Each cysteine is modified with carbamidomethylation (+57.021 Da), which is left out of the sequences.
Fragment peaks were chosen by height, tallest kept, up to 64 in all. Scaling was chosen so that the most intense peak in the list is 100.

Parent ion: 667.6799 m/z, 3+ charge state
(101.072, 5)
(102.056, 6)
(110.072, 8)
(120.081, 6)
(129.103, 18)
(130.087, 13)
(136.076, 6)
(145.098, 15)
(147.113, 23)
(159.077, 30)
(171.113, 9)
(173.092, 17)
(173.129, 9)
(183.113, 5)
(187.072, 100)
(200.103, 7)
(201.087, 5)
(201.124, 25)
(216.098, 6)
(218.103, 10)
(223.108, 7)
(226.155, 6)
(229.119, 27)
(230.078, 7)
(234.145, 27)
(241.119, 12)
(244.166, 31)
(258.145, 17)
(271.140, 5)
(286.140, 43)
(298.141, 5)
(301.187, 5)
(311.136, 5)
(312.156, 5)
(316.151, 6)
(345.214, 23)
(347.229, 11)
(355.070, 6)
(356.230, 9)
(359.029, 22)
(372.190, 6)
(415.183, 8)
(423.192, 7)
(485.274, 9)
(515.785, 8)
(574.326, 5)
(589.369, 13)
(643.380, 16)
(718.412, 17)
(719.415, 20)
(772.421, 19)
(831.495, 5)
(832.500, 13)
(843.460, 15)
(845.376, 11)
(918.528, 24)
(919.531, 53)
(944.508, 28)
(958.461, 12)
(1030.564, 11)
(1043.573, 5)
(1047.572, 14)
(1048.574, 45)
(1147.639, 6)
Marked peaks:
101.072: immonium Q
102.056: immonium E
129.103: y1-H2O+
130.087: y1-NH3+
147.113: y1+
226.155: y2-H2O+
244.166: y2+
345.214: y3+
423.192: b7++
643.380: y6+
772.421: y7+
843.460: y8+
845.376: b7+
944.508: y9+
958.461: b8+
1043.573: y10+
Shortlist:
* GK(+114.04)NTTNDLVTAEAQVTPK, probability 99%
Molecular formula: C83H141N25O32 | Calculated monoisotopic mass: 2000.0174 Da | Share of listed intensity explained: 25% | Source protein: RecQ-mediated genome instability protein 1 (RMI1, Q9H9A7) | Residues: 108-125 | Organism: Homo sapiens | Order taken from the database: G1-D7, A13-V15

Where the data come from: The biological source of the sample is Homo sapiens. Experimental condition: strain: U2OS; material: cells; treatment: MG132 (proteasome inhibitor); dose: 10 µM; time: 4 h; medium: DMEM with 10% fetal bovine serum; extract: diGly (K-ε-GG) antibody enrichment; fraction: pool P2. Proteins were subjected to digestion with trypsin. Setup: Q Exactive, HCD.